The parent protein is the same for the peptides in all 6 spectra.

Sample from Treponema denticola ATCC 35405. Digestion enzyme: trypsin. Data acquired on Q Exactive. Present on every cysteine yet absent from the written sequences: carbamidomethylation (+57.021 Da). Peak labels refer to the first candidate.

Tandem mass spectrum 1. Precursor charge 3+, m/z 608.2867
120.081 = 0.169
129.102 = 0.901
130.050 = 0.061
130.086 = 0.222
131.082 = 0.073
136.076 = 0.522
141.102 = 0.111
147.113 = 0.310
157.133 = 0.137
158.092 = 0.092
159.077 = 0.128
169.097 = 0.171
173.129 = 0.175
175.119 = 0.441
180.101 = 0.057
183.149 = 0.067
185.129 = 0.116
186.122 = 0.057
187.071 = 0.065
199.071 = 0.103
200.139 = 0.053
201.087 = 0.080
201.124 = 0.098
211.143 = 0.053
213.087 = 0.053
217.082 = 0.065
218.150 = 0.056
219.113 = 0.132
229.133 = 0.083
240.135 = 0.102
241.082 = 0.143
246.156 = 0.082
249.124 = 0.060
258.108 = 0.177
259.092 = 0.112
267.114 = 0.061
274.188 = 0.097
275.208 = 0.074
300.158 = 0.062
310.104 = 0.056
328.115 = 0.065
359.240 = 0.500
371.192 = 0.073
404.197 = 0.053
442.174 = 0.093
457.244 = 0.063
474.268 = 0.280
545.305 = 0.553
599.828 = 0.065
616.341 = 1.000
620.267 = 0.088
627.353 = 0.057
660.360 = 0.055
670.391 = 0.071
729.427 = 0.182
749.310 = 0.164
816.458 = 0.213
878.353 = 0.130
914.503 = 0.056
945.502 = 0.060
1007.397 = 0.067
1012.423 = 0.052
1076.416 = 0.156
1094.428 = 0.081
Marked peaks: 175.119 is y1 +R, 246.156 is y2 +A, 359.240 is y3 +L, 474.268 is y4 +D, 545.305 is y5 +A, 616.341 is y6 +A, 729.427 is y7 +L, 816.458 is y8 +S, 945.502 is y9 +E, 404.197 is b3 +KQM(+15.99), 620.267 is b5 +SE, 749.310 is b6 +E, 878.353 is b7 +E, 1007.397 is b8 +E, 1094.428 is b9 +S, 158.092 is y1-NH3, 457.244 is y4-NH3, 300.158 is y6-NH3++, 240.135 is b2-NH3, 120.081 is b2-H2O++, 1076.416 is b9-H2O, 157.133 is int LA-CO, 159.077 is int AD-CO, 173.129 is int SL-CO, 185.129 is int LA, 187.071 is int AD, 199.071 is int SE-H2O, 201.124 is int SL, 217.082 is int SE, 241.082 is int EE-H2O, 258.108 is int AAD, 259.092 is int EE, 371.192 is int LAAD
Putative peptide: KQM(+15.99)SEEEESLAADLAR
Conf.: 99%

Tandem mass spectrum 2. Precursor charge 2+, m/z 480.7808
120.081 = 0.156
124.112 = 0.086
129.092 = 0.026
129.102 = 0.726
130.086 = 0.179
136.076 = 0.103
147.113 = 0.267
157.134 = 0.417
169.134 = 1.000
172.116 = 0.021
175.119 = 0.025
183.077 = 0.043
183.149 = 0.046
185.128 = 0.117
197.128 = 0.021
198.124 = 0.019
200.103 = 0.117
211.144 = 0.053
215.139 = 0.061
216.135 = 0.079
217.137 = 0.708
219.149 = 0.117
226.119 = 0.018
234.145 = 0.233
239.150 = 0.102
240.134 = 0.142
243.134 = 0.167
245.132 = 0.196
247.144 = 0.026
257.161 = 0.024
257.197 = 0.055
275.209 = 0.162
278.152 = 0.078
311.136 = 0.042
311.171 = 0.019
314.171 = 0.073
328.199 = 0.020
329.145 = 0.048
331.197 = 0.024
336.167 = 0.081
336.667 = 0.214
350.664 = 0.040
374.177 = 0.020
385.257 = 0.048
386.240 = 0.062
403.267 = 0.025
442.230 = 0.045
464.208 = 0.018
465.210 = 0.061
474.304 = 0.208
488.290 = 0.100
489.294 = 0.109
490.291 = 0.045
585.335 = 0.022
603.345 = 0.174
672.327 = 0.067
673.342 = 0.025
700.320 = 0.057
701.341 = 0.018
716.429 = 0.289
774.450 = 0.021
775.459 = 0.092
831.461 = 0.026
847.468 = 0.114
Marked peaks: 147.113 is y1 +K, 275.209 is y2 +K, 403.267 is y3 +Q, 474.304 is y4 +A, 603.345 is y5 +E, 716.429 is y6 +L, 847.468 is y7 +M, 245.132 is b2 +LM, 129.102 is y1-H2O, 130.086 is y1-NH3, 257.197 is y2-H2O, 385.257 is y3-H2O, 386.240 is y3-NH3, 585.335 is y5-H2O, 217.137 is a2, 311.136 is int EAQ-H2O, 314.171 is int LEA, 328.199 is int AQK, 329.145 is int EAQ, 374.177 is int MLE, 442.230 is int LEAQ
Putative peptide: LMLEAQKK
Conf.: 99%

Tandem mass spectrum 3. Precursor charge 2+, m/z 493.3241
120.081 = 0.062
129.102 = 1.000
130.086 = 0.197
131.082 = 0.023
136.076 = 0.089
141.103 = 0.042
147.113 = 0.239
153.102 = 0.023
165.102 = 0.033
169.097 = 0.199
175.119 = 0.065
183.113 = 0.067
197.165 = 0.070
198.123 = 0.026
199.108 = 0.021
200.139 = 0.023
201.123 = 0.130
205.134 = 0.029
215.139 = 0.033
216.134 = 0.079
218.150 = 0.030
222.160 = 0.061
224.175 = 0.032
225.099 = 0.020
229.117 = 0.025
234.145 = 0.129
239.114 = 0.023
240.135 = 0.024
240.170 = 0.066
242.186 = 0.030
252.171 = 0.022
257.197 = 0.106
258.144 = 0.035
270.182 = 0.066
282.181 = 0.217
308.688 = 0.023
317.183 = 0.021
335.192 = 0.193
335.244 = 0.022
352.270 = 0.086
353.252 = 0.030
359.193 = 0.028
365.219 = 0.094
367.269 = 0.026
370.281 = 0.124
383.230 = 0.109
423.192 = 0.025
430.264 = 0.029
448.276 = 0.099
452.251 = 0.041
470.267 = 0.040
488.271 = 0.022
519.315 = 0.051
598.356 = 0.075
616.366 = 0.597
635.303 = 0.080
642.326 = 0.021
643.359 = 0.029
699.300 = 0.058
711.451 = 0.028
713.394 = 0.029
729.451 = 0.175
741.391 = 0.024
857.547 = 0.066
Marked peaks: 147.113 is y1 +K, 234.145 is y2 +S, 335.192 is y3 +T, 448.276 is y4 +L, 519.315 is y5 +A, 616.366 is y6 +P, 308.688 is y6++, 729.451 is y7 +I, 857.547 is y8 +K, 257.197 is b2 +KK, 370.281 is b3 +I, 129.102 is y1-H2O, 130.086 is y1-NH3, 216.134 is y2-H2O, 317.183 is y3-H2O, 430.264 is y4-H2O, 598.356 is y6-H2O, 240.170 is b2-NH3, 352.270 is b3-H2O, 353.252 is b3-NH3, 141.103 is int PA-CO, 169.097 is int PA, 215.139 is int LT, 242.186 is int KI, 282.181 is int IPA, 383.230 is int PALT
Putative peptide: KKIPALTSK
Conf.: 99%

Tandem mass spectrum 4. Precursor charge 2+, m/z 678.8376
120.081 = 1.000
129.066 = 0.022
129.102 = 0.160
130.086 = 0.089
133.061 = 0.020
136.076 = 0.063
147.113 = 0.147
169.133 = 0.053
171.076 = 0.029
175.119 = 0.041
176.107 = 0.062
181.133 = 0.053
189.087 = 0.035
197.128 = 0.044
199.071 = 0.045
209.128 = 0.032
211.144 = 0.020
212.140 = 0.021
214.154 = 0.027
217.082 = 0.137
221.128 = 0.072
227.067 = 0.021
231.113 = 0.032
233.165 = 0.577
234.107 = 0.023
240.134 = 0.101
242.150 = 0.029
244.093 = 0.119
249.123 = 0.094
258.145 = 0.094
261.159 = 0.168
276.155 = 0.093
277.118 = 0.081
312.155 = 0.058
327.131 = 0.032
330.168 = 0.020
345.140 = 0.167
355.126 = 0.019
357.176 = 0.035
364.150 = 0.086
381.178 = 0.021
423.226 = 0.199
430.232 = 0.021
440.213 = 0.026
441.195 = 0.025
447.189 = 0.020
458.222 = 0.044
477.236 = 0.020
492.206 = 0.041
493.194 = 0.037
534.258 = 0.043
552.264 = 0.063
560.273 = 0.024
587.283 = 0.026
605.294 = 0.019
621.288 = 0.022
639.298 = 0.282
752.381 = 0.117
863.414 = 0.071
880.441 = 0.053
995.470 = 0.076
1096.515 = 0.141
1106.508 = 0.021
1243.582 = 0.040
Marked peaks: 147.113 is y1 +K, 276.155 is y2 +E, 423.226 is y3 +F, 552.264 is y4 +E, 639.298 is y5 +S, 752.381 is y6 +I, 880.441 is y7 +Q, 995.470 is y8 +D, 1096.515 is y9 +T, 1243.582 is y10 +F, 261.159 is b2 +IF, 477.236 is b4 +TD, 605.294 is b5 +Q, 129.102 is y1-H2O, 130.086 is y1-NH3, 258.145 is y2-H2O, 534.258 is y4-H2O, 621.288 is y5-H2O, 863.414 is y7-NH3, 587.283 is b5-H2O, 233.165 is a2, 189.087 is int TD-CO, 199.071 is int TD-H2O, 214.154 is int QI-CO, 217.082 is int TD, 221.128 is int FT-CO, 231.113 is int FT-H2O, 242.150 is int QI, 244.093 is int DQ, 249.123 is int FT, 277.118 is int EF, 312.155 is int ISE-H2O, 327.131 is int TDQ-H2O, 330.168 is int ISE, 345.140 is int TDQ, 357.176 is int DQI, 364.150 is int FTD, 458.222 is int TDQI, 492.206 is int FTDQ, 493.194 is int SEFE, 120.081 is immonium F
Putative peptide: IFTDQISEFEK
Conf.: 99%

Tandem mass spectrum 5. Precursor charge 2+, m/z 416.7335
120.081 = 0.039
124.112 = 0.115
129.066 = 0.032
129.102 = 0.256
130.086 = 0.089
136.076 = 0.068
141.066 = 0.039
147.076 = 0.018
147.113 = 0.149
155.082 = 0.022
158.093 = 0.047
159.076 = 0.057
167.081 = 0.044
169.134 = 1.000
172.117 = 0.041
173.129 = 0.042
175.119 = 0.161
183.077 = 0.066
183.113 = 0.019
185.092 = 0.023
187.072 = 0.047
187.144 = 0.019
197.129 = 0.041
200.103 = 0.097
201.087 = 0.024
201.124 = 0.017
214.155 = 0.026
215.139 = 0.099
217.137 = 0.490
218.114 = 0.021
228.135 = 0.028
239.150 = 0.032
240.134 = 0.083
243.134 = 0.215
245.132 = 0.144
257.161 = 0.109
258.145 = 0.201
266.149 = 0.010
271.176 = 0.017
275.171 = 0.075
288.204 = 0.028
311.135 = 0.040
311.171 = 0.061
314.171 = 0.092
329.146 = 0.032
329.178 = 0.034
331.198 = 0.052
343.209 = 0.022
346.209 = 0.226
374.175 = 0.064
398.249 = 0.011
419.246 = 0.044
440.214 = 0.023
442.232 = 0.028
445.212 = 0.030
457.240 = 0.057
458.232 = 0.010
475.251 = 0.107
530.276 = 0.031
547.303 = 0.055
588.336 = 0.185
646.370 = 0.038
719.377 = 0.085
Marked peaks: 147.113 is y1 +K, 275.171 is y2 +Q, 346.209 is y3 +A, 475.251 is y4 +E, 588.336 is y5 +L, 719.377 is y6 +M, 245.132 is b2 +LM, 129.102 is y1-H2O, 130.086 is y1-NH3, 257.161 is y2-H2O, 258.145 is y2-NH3, 329.178 is y3-NH3, 457.240 is y4-H2O, 217.137 is a2, 311.135 is int EAQ-H2O, 314.171 is int LEA, 329.146 is int EAQ, 374.175 is int MLE, 442.232 is int LEAQ, 445.212 is int MLEA
Putative peptide: LMLEAQK
Conf.: 99%

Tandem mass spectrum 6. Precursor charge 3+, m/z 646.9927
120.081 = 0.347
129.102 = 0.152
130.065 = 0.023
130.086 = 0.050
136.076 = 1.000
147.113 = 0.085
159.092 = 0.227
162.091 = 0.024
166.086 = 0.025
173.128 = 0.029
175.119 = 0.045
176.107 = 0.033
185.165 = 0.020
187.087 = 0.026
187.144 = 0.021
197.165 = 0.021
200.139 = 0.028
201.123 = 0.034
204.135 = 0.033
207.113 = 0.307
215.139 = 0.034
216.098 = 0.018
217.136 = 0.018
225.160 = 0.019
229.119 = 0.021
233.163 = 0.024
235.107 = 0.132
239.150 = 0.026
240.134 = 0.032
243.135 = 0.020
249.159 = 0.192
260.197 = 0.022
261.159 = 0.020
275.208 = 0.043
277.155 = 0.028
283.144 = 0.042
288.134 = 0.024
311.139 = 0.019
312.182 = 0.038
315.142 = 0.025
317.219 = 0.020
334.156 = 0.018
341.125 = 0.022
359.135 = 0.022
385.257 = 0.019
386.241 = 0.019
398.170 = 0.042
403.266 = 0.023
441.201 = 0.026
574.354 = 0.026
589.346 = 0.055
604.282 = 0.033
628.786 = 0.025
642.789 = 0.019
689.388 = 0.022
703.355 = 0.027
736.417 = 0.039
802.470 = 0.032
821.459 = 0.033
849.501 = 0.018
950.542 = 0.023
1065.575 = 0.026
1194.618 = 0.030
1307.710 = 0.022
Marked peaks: 147.113 is y1 +K, 275.208 is y2 +K, 403.266 is y3 +Q, 589.346 is y4 +W, 736.417 is y5 +F, 849.501 is y6 +L, 950.542 is y7 +T, 1065.575 is y8 +D, 1194.618 is y9 +E, 1307.710 is y10 +L, 235.107 is b2 +YA, 129.102 is y1-H2O, 130.086 is y1-NH3, 385.257 is y3-H2O, 386.241 is y3-NH3, 207.113 is a2, 187.144 is int TL-CO, 215.139 is int TL, 233.163 is int LF-CO, 243.135 is int LE, 249.159 is int YL-CO, 261.159 is int LF, 277.155 is int YL, 283.144 is int FY-CO, 311.139 is int FY, 334.156 is int FW, 398.170 is int SFY, 120.081 is immonium F, 136.076 is immonium Y, 159.092 is immonium W
Putative peptide: YASFYLEDTLFWQKK
Conf.: 99%

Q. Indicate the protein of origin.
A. Oligoendopeptidase F, putative (TDE_2001, Q73L64).

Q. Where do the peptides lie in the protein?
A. KKIPALTSK (28-36), YASFYLEDTLFWQKK (131-145), KQMSEEEESLAADLAR (145-160), LMLEAQK (478-484), LMLEAQKK (478-485), IFTDQISEFEK (579-589).

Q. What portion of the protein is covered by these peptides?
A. 10% coverage, from 58 of 597 residues.